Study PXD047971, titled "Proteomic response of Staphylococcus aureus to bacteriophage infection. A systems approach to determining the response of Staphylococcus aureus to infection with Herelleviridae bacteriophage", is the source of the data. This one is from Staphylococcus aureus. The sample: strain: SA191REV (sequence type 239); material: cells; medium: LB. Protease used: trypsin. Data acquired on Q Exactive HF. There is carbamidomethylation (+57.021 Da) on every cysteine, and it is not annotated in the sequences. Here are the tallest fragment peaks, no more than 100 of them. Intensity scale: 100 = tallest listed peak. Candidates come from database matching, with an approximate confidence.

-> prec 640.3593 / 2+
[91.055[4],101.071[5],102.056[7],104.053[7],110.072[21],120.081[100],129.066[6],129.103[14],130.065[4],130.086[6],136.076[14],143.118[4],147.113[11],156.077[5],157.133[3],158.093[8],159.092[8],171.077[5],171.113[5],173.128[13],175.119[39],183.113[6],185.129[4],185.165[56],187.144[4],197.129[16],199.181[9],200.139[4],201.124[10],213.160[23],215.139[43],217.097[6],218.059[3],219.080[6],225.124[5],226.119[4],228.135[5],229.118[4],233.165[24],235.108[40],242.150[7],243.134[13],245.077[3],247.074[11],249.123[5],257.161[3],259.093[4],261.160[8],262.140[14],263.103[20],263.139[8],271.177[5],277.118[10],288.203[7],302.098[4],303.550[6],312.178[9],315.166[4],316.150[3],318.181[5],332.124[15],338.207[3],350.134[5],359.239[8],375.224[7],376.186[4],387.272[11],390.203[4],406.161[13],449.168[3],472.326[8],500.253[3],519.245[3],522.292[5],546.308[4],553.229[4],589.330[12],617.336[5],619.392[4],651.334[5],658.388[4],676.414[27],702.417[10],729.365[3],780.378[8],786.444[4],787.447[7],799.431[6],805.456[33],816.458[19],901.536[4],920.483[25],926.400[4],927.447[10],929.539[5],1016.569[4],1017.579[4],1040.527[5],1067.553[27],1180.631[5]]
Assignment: VLFDEGFIALR (firm)
Mods: none | Calculated mass: 1278.6972 Da | Mass error: +5.3 ppm | Cleavages seen: 10 of 10 | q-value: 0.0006 | Species: Staphylococcus aureus | Observed mass: 1278.704 Da | Order not fixed by the main ion series: none
Peak labels: 102.06 is imm(E); 120.08 is imm(F); 158.09 is y1-NH3; 175.12 is y1; 185.17 is a2; 213.16 is b2; 271.18 is y2-NH3; 288.20 is y2; 302.10 is int DEG; 318.18 is int GFI; 359.24 is y3; 376.19 is int LFD; 449.17 is int FDEG; 472.33 is y4; 619.39 is y5; 676.41 is y6; 787.45 is y7-H2O; 805.46 is y7; 920.48 is y8; 1067.55 is y9; 1180.63 is y10